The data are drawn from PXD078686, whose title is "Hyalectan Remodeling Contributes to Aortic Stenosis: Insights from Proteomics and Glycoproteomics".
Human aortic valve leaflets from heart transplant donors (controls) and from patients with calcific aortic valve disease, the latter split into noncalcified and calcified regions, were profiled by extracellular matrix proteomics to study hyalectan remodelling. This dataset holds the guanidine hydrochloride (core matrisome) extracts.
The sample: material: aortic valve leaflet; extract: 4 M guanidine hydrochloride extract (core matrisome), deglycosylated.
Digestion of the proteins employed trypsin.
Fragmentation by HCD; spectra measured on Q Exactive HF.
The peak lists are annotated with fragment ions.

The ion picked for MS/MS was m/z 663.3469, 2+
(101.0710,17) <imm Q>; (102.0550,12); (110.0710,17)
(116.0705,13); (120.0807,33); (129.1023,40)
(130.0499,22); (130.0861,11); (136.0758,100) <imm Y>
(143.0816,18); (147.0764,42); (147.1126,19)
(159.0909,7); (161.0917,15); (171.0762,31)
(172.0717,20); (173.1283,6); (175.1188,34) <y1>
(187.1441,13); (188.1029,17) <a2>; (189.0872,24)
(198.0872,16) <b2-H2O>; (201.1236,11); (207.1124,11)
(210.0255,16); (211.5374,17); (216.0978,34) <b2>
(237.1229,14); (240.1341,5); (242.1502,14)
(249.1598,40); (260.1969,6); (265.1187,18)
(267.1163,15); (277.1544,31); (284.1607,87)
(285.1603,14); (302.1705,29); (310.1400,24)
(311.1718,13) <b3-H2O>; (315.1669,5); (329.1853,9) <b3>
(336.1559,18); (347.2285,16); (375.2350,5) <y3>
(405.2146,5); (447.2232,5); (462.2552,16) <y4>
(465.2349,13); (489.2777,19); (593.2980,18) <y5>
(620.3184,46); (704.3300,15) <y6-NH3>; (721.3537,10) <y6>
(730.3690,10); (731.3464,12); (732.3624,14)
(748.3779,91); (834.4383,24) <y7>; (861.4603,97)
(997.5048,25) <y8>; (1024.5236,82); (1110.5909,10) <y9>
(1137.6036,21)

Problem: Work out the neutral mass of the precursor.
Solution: It comes to 1324.679 Da, via (m/z − 1.00728) × 2.

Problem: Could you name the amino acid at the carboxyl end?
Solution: R, that is, arginine.

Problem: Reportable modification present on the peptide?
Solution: None.

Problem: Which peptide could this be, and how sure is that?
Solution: NTLYLQMSSLR
Confidence: 0.99

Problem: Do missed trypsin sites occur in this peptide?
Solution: No missed sites.

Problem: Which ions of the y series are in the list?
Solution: y1, y3, y4, y5, y6, y7, y8 and y9.

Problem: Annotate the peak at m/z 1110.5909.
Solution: For m/z 1110.5909, the assignment is y9: the last 9 residues (LYLQMSSLR), charge 1+.

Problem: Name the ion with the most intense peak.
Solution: The ion imm Y gives the peak at m/z 136.0758; it corresponds to the immonium ion of tyrosine.